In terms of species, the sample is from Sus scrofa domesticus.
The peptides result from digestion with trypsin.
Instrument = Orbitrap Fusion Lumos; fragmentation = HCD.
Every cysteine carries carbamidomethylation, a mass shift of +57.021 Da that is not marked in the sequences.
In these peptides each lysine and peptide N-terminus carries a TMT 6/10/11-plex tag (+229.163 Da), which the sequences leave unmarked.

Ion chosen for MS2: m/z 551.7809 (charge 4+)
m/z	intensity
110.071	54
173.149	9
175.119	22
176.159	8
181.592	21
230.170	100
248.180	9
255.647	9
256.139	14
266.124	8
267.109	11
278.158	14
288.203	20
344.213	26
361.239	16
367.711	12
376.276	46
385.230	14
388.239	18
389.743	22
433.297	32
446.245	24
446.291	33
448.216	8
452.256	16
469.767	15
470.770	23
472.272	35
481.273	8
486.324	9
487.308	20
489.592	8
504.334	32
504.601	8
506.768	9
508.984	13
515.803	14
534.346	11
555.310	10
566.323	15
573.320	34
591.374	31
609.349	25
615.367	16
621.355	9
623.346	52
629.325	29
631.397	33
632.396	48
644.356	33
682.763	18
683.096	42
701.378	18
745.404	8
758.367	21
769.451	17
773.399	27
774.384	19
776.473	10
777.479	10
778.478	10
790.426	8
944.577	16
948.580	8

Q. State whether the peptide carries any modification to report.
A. Yes. The peptide carries the following: oxidation on M10.

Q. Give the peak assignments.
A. [(175.119, "y1 +R"), (288.203, "y2 +I"), (446.245, "b2 +SE"), (774.384, "b5 +VND"), (566.323, "b6++ +K"), (623.346, "b7++ +N"), (504.601, "b9+++ +HE"), (629.325, "y5-CH4SO"), (758.367, "y6-CH4SO"), (110.071, "H immonium"), (230.170, "whole tag")]

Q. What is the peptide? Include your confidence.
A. SEVNDKNHEM(ox)EEIR [98%]
Likely co-fragmented peptide: GASQAGM(ox)TAPGTK, 3+, precursor 550.97. Ions: y1 376.276, y3 534.346, b4 573.320, y4 631.397, b5 644.356, b6 701.378